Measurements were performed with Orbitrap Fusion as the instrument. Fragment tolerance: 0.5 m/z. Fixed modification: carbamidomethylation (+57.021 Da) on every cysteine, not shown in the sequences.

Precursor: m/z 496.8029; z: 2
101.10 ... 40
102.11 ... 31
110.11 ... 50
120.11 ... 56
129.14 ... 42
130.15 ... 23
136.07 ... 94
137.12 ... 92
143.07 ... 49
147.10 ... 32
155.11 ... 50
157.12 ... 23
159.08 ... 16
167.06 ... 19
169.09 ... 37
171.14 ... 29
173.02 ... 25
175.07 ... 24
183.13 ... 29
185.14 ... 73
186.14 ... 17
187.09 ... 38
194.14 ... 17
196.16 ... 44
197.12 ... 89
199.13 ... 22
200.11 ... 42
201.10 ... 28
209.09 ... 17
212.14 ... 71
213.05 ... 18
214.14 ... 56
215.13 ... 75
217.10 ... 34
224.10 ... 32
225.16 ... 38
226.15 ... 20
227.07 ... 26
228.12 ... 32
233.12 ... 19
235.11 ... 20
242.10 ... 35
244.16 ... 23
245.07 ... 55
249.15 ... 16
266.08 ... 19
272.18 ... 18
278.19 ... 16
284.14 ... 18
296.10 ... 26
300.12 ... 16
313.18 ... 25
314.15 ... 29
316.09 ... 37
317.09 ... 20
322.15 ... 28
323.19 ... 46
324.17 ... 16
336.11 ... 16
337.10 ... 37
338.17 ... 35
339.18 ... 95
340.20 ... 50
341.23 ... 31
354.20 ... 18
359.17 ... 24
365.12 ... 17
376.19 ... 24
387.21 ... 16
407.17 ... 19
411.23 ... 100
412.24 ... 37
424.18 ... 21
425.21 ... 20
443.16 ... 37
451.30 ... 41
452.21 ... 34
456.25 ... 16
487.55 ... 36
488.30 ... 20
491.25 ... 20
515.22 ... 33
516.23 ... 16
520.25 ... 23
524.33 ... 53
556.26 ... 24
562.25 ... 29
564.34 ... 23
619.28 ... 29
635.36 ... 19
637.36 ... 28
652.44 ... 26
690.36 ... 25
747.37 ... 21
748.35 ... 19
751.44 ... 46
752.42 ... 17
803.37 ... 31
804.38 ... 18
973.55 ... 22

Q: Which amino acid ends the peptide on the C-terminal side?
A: Lysine (K).

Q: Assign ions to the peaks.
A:
m/z 155.11: y1 +K(+8.01)
m/z 212.14: y2 +G
m/z 340.20: y3 +Q
m/z 411.23: y4 +A
m/z 524.33: y5 +I
m/z 637.36: y6 +L
m/z 751.44: y7 +N
m/z 376.19: y7^2
m/z 242.10: b2 +QL
m/z 194.14: y2-H2O
m/z 322.15: y3-H2O
m/z 224.10: b2-H2O
m/z 225.16: b2-NH3
m/z 339.18: b3-NH3
m/z 451.30: b4-H2O
m/z 564.34: b5-H2O
m/z 635.36: b6-H2O
m/z 101.10: a1
m/z 214.14: a2
m/z 487.55: precursor-H2O^2
m/z 412.24: y4 isotope
m/z 752.42: y7 isotope

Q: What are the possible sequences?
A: QLNLIAQGK(+8.01) (0.99)

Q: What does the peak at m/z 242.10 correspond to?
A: The ion observed at m/z 242.10 is b2. It represents the first 2 residues (QL), charge 1+.